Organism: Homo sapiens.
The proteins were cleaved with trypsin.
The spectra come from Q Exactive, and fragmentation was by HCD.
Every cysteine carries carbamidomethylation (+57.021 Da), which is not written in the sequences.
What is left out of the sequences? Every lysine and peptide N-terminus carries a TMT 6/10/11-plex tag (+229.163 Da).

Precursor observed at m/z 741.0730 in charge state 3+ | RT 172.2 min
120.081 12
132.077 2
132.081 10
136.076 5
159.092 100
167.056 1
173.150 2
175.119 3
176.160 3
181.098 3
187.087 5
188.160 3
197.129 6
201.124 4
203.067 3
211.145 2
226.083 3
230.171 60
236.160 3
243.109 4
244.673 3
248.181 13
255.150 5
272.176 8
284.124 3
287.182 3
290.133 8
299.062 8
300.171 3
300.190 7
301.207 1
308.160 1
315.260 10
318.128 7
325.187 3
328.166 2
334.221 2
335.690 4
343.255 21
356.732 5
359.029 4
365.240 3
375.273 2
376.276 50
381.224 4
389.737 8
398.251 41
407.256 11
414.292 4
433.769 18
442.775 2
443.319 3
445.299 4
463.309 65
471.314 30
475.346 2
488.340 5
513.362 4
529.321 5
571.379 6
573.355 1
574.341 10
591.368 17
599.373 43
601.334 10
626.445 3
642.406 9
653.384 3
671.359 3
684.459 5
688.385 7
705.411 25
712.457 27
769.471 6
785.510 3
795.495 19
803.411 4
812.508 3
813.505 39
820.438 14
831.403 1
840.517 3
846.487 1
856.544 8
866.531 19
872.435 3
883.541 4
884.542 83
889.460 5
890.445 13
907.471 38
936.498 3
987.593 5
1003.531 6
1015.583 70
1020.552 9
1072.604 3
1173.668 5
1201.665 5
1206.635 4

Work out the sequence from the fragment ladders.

At charge 3+, a precursor m/z of 741.0730 gives a neutral mass of 2220.197 Da.

Series: y; read from: C-terminus; start: water plus a proton (19.018):
y1 376.276: +357.258 = K(+229.16)
y2 463.309: +87.033 = S
y3 591.368: +128.059 = Q
y4 705.411: +114.043 = N
y5 820.438: +115.027 = D
y6 907.471: +87.033 = S
y7 1020.552: +113.081 = L/I
y8 1206.635: +186.083 = W
MH+ - last y ion: 1014.57 = an unassigned stretch

For the b series, read from the N-terminus and start from a proton (1.007):
b1 343.255: +342.248 = L/I with the terminal +229.16
b2 471.314: +128.059 = Q
b3 599.373: +128.059 = Q
b4 712.457: +113.084 = L/I
b5 813.505: +101.048 = T
b6 884.542: +71.037 = A
b7 1015.583: +131.041 = M
b8 1201.665: +186.082 = W

Spectrum assigned to LQQLTAMWLSDNQSK (calc. 2220.198 Da). Caveat: nothing in these steps tells L from I.

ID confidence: 99%
Peak identities: 376.276 = y(1)+ | 463.309 = y(2)+ | 591.368 = y(3)+ | 705.411 = y(4)+ | 820.438 = y(5)+ | 907.471 = y(6)+ | 1020.552 = y(7)+ | 1206.635 = y(8)+ | 343.255 = b(1)+ | 471.314 = b(2)+ | 599.373 = b(3)+ | 712.457 = b(4)+ | 813.505 = b(5)+ | 884.542 = b(6)+ | 1015.583 = b(7)+ | 1201.665 = b(8)+ | 445.299 = y(2)-H2O+ | 573.355 = y(3)-H2O+ | 574.341 = y(3)-NH3+ | 287.182 = y(3)-H2O++ | 688.385 = y(4)-NH3+ | 803.411 = y(5)-NH3+ | 889.460 = y(6)-H2O+ | 890.445 = y(6)-NH3+ | 1003.531 = y(7)-NH3+ | 795.495 = b(5)-H2O+ | 866.531 = b(6)-H2O+ | 315.260 = a(1)+ | 443.319 = a(2)+ | 571.379 = a(3)+ | 684.459 = a(4)+ | 785.510 = a(5)+ | 856.544 = a(6)+ | 987.593 = a(7)+ | 1173.668 = a(8)+ | 201.124 = LS internal | 203.067 = SD internal | 243.109 = NQ internal | 272.176 = WL-CO internal | 290.133 = MW-CO internal | 300.171 = WL internal | 318.128 = MW internal | 159.092 = immonium W | 230.171 = intact tag